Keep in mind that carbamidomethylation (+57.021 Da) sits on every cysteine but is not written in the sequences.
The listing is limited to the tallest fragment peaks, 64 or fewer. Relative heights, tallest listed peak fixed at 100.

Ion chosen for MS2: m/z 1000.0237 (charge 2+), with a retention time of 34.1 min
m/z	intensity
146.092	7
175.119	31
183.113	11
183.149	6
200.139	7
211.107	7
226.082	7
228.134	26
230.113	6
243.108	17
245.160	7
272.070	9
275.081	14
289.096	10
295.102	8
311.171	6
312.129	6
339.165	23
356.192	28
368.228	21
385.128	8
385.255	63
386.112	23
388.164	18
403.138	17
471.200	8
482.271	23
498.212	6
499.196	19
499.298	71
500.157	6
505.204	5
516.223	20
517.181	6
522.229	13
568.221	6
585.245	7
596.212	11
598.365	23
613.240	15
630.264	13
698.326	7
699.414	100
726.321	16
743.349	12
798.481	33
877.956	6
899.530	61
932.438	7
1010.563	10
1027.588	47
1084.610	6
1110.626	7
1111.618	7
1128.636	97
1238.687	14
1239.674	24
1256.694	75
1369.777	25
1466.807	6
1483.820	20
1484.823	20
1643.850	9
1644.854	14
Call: LNQCNLQTQTVTVNPIR (confidence 99%)
Chemical formula: C83H143N27O28S
Explained intensity: 86%
Cleavages seen: 14 of 16
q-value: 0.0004
Measured neutral mass: 1998.033 Da
Matched peaks: 699.414 y6; 1128.636 y10; 1256.694 y11; 499.298 y4; 385.255 y3; 899.530 y8; 1027.588 y9; 798.481 y7; 175.119 y1; 356.192 b3; 228.134 b2; 1369.777 y12; 1239.674 y11-NH3; 598.365 y5; 339.165 b3-NH3; 482.271 y4-NH3; 368.228 y3-NH3; 1484.823 y13 13C; 1483.820 y13; 516.223 b4; 499.196 b4-NH3; 388.164 int(CNL); 403.138 int(NQC); 243.108 int(NQ); 726.321 b6-NH3; 613.240 b5-NH3; 1238.687 y11-H2O; 275.081 int(CN); 1644.854 y14 13C; 630.264 b5; 743.349 b6; 289.096 int(QC); 1010.563 y9-NH3; 1643.850 y14; 200.139 a2; 1111.618 y10-NH3; 211.107 b2-NH3; 1110.626 y10-H2O; 517.181 int(NQCN); 498.212 b4-H2O; 311.171 int(VNP); 230.113 int(QT)

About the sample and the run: Enzymatic digestion was performed using trypsin. MS/MS acquired on Orbitrap Fusion.